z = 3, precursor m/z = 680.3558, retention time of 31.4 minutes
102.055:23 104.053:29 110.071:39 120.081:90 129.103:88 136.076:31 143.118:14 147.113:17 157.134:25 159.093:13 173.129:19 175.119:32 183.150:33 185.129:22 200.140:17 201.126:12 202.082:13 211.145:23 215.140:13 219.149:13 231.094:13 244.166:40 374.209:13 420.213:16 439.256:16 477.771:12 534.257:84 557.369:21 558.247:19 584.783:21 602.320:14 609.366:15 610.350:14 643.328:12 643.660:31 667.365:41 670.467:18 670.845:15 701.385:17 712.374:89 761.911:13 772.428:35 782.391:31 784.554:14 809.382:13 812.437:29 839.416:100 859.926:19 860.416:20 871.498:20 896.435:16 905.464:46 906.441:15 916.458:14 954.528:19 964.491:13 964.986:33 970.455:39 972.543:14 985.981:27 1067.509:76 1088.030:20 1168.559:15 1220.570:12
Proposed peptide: YPLIDVAVTPMGN(+0.98)GAGHAVR
How sure: very high, 98%
Theoretical neutral mass: 2038.0306 Da; Mass error: +7.3 ppm; Backbone bonds with an ion: 12 of 19; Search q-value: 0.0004; Species: Methanococcus maripaludis; Observed mass: 2038.046 Da; Residues whose order the peaks leave open: Y1-L3, I4-D5, A15-V19
Peak identities: {"M immonium": 104.053, "H immonium": 110.071, "Y immonium": 136.076, "internal VT-28": 173.129, "y1": 175.119, "internal PL-28": 183.150, "internal VT": 201.126, "internal PL": 211.145, "b3": 374.209, "y9^2": 420.213, "internal PLID": 439.256, "y11^2": 534.257, "y12^2": 584.783, "b5": 602.320, "internal PLIDVA": 609.366, "y6": 610.350, "y7": 667.365, "b6": 701.385, "b7": 772.428, "y8": 782.391, "y9": 839.416, "b8": 871.498, "b9-18": 954.528, "y10": 970.455, "b9": 972.543, "y11": 1067.509, "y12": 1168.559}

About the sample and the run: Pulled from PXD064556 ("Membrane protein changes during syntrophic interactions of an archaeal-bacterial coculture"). Species in the dataset: Nitratidesulfovibrio vulgaris str. Hildenborough and Methanococcus maripaludis S2. Sample details: treatment: monoculture; material: whole cells; medium: CCMA medium, anaerobic, 37 °C; time: stationary phase. The proteins underwent trypsin digestion. MS/MS on Orbitrap Exploris 480, fragmentation by HCD.